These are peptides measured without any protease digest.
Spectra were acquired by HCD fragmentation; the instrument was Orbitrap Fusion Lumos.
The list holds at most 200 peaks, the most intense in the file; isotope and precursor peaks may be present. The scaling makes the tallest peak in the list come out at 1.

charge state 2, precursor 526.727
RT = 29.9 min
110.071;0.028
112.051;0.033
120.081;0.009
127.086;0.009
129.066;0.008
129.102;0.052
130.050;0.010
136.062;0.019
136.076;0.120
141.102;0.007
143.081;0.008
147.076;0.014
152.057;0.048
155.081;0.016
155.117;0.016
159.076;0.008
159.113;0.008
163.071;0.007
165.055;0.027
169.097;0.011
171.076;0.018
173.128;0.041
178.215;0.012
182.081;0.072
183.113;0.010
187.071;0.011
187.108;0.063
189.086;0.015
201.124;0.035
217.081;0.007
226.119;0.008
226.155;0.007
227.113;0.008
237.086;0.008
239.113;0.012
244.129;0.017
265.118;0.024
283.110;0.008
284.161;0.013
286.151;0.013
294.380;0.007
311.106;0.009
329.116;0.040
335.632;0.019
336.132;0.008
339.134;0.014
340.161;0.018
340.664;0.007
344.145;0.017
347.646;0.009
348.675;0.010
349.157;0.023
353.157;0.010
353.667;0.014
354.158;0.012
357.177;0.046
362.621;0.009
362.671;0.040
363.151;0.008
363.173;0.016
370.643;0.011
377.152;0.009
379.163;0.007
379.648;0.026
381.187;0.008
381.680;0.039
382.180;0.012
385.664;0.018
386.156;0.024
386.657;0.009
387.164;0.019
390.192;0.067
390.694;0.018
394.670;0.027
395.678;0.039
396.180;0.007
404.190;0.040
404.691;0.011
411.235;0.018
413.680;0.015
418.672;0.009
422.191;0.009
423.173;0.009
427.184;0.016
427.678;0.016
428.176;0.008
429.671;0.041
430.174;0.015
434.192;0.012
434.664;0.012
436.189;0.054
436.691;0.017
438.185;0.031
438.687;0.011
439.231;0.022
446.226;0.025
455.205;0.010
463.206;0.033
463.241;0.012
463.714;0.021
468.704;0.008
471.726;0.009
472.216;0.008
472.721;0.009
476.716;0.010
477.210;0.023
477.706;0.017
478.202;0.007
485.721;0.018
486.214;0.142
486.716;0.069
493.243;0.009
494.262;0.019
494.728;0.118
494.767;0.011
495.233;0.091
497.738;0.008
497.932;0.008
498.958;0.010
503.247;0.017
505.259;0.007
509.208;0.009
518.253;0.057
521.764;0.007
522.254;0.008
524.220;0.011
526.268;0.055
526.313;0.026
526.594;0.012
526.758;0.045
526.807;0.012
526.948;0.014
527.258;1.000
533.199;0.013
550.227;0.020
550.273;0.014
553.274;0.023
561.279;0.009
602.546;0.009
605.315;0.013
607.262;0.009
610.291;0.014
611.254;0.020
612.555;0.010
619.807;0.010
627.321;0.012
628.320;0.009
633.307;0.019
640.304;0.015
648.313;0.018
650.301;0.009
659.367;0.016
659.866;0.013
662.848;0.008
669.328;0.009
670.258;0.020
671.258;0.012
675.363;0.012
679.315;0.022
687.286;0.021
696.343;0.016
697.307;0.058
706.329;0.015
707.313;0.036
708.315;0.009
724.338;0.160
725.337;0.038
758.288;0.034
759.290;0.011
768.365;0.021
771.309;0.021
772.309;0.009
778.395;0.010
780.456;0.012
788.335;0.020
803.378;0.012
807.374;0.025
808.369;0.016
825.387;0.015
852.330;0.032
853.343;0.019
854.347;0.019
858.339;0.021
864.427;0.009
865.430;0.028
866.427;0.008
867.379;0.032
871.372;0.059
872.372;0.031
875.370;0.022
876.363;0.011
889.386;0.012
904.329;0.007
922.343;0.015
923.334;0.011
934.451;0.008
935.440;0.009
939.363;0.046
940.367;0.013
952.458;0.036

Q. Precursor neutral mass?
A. Mass (neutral) 1051.439 Da, computed as (m/z − 1.00728) × 2.

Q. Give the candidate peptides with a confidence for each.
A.
1. LSTHNGNM[Oxidation]Y - 0.99

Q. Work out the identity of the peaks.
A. y1 +Y at 182.081, y2 +M[Oxidation] at 329.116, y7 at 852.330, y8 +S at 939.363, b2 +LS at 201.124, b4 +TH at 439.231, b5 +N at 553.274, b6 +G at 610.291, b7 +N at 724.338, b7^2 at 362.671, b8 +M[Oxidation] at 871.372, b8^2 at 436.189, y2-CH4SO at 265.118, y2-H2O at 311.106, y3-CH4SO at 379.163, y5-CH4SO at 550.227, y6-CH4SO at 687.286, y7-CH4SO at 788.335, y8-CH4SO at 875.370, y8-NH3 at 922.343, b2-H2O at 183.113, b3-H2O at 284.161, b7-H2O at 706.329, b7-NH3 at 707.313, b7-H2O^2 at 353.667, b7-NH3^2 at 354.158, b8-CH4SO at 807.374, b8-H2O^2 at 427.184, b8-NH3^2 at 427.678, a2 at 173.128, a4 at 411.235, a7 at 696.343, prec-CH4SO^2 at 494.728, internal THN at 353.157, internal HNGN at 423.173, imm(H) at 110.071, imm(Y) at 136.076, b7^2+i at 363.173, b8-NH3^2+i at 428.176, b8^2+i at 436.691, prec-CH4SO^2+i at 495.233, b7-NH3+i at 708.315, b7+i at 725.337, b8+i at 872.372, y8+i at 940.367

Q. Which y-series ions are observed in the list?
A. y1, y2, y7 and y8.